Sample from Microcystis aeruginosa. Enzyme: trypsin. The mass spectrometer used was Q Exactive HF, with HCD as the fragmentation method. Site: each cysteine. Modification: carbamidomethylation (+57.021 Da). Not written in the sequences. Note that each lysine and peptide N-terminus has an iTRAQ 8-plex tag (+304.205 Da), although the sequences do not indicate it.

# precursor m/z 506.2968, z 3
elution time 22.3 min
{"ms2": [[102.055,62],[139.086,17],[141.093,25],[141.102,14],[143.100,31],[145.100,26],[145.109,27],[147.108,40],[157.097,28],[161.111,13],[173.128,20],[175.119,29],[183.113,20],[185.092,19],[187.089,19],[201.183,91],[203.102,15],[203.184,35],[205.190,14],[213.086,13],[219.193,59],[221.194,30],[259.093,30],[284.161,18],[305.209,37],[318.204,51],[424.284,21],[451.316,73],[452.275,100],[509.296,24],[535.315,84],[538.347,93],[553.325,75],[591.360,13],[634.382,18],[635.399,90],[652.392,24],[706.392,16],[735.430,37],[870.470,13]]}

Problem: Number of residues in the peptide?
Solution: Length: 8 residues.

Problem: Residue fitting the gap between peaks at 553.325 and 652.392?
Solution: A difference of 99.067 is observed; it matches valine (V), residue mass 99.068.

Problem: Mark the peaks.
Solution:
451.316 → y(1) +K
538.347 → y(2) +S
635.399 → y(3) +P
318.204 → y(3)^2
452.275 → b(1) +F
553.325 → b(2) +T
652.392 → b(3) +V
535.315 → b(2)-H2O
634.382 → b(3)-H2O
735.430 → b(4)-H2O
424.284 → a(1)
157.097 → internal PS-CO
185.092 → internal PS
102.055 → immonium E
305.209 → tag ion

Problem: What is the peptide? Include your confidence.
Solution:
- FTVTEPSK, probability 99%

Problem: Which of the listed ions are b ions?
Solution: b1, b2 and b3.

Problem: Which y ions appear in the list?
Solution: y1, y2 and y3.

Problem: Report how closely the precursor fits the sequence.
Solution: The error is -4.8 ppm relative to the theoretical m/z of 506.2992.